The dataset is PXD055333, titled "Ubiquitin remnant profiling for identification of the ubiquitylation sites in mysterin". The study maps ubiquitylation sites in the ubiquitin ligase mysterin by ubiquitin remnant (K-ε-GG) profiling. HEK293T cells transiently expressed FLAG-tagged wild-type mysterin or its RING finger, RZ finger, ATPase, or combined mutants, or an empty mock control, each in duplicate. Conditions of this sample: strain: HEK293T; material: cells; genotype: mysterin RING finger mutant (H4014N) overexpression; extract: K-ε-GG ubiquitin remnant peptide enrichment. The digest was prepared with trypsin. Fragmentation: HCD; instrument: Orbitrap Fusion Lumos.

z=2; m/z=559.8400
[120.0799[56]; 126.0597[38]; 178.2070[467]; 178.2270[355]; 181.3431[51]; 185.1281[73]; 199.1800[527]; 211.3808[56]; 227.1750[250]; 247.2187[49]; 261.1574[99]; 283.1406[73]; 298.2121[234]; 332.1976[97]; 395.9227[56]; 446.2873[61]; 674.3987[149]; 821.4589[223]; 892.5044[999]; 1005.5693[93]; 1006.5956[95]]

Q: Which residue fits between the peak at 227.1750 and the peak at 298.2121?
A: Delta = 71.0371; match: alanine (A) (residue mass 71.0371).

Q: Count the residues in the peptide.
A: It contains 9 residues.

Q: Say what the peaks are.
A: y5 = 674.40 | y6 = 821.46 | y7 = 892.50 | b2 = 227.18 | b3 = 298.21 | a2 = 199.18 | internal IA = 185.13 | internal FI = 261.16 | internal IAF = 332.20 | Imm-F = 120.08

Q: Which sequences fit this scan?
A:
- IIAFISWLR | 0.99